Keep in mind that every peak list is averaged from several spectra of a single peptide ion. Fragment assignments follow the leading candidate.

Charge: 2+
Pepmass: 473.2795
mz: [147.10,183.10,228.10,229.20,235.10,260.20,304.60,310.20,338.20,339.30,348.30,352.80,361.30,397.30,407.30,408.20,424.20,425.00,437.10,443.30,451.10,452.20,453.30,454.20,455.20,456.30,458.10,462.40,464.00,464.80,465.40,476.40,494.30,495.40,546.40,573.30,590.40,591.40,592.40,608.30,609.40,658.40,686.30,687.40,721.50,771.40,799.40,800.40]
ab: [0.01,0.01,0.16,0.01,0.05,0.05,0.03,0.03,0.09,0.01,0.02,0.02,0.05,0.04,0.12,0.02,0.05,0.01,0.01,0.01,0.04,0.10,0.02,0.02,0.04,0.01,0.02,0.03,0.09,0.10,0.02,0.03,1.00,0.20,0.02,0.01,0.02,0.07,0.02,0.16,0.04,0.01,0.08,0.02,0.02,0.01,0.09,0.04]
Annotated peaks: 147.10 y1 | 260.20 y2 | 304.60 y5²⁺ | 310.20 a3 | 338.20 b3 | 361.30 y6²⁺ | 397.30 y3 | 424.20 a4 | 452.20 b4 | 453.30 b4 isotope | 464.00 precursor-H2O²⁺ | 494.30 y4 | 495.40 y4 isotope | 590.40 y5-H2O | 591.40 y5-NH3 | 592.40 y5-NH3 isotope | 608.30 y5 | 609.40 y5 isotope | 686.30 b6 | 687.40 b6 isotope | 799.40 b7 | 800.40 b7 isotope
Likeliest peptide: Q(pyro)LLNPHLK
Reliability: 99%
Modifications: cyclisation to pyroglutamate on Q1
Molecular formula: C44H72N12O11
Theoretical neutral mass: 944.5444 Da
Cleavages seen: 6 of 7
Stretches of unproven order: Q1-L2

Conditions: The biological material was derived from Schizosaccharomyces pombe. Which fragmentation method? CID. Fragment masses are of low resolution, good to about 0.5 m/z.